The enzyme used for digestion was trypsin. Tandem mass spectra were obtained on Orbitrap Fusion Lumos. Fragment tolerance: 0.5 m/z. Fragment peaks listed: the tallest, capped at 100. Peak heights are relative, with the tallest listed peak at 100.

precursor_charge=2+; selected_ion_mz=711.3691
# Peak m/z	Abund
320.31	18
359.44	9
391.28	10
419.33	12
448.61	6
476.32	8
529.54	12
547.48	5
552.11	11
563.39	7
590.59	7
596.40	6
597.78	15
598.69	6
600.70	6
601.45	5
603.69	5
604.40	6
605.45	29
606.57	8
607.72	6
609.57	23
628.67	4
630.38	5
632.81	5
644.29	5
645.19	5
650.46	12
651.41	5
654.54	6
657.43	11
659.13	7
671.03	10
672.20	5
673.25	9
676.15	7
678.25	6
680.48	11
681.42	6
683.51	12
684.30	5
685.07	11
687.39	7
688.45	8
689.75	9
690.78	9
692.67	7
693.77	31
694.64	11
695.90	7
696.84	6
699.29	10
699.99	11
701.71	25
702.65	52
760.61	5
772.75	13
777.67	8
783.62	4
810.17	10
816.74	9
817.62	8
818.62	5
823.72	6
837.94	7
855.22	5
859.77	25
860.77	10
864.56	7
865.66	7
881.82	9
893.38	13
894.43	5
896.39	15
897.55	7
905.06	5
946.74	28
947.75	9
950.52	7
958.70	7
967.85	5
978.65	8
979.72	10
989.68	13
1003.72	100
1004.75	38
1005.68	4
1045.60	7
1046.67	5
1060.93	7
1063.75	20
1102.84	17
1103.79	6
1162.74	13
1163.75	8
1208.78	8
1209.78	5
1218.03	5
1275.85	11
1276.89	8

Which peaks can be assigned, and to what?
359.44 → y3 +VLK
529.54 → y5 +GL
772.75 → y7 +DQ
859.77 → y8 +S
946.74 → y9 +S
1003.72 → y10 +G
1102.84 → y11 +V
552.11 → y11++
609.57 → y12++ +D
320.31 → b3 +GFD
419.33 → b4 +V
476.32 → b5 +G
563.39 → b6 +S
650.46 → b7 +S
950.52 → b10 +DQG
1063.75 → b11 +L
1162.74 → b12 +V
1275.85 → b13 +L
1045.60 → b11-H2O
391.28 → a4
702.65 → p-H2O++
651.41 → b7 isotope
860.77 → y8 isotope
947.75 → y9 isotope
1004.75 → y10 isotope
1103.79 → y11 isotope
1163.75 → b12 isotope
1276.89 → b13 isotope

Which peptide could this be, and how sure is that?
  GFDVGSSDQGLVLK (confidence 0.99)

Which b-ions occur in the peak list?
b3, b4, b5, b6, b7, b10, b11, b12 and b13.

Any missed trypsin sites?
There are none.